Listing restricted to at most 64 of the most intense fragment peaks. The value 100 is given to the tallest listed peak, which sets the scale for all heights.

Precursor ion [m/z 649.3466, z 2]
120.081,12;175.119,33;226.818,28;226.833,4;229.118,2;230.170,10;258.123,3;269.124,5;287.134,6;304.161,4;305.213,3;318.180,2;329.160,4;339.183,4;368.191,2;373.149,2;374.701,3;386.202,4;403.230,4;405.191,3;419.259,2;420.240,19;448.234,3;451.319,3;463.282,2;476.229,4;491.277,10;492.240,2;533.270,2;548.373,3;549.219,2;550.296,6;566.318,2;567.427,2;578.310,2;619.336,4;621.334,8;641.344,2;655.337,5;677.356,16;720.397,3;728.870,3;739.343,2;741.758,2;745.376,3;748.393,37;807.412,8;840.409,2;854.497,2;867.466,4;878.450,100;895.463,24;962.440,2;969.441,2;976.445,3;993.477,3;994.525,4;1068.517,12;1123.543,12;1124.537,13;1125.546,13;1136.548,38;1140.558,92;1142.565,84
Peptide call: [TMTpro]-DAWAFVER (almost certain, 99%)
Calculated mass: 1296.6787 Da
Matched intensity: 46%
Bond coverage: 7 of 7
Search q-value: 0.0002
Precursor neutral mass: 1296.679 Da
Order not shown by the fragments: none
Annotation: 175.119 = y1, 304.161 = y2, 403.230 = y3, 550.296 = y4, 621.334 = y5, 807.412 = y6, 878.450 = y7, 420.240 = b1, 491.277 = b2, 677.356 = b3, 748.393 = b4, 895.463 = b5, 994.525 = b6, 287.134 = y2-NH3, 386.202 = y3-NH3, 533.270 = y4-NH3, 463.282 = a2, 720.397 = a4, 867.466 = a5, 229.118 = VE internal, 258.123 = AW internal, 318.180 = AFV internal, 329.160 = AWA internal, 405.191 = WAF internal, 476.229 = AWAF internal, 120.081 = F immonium, 305.213 = intact tag

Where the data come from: Cleaved with trypsin. The peptides were measured on Orbitrap Fusion Lumos.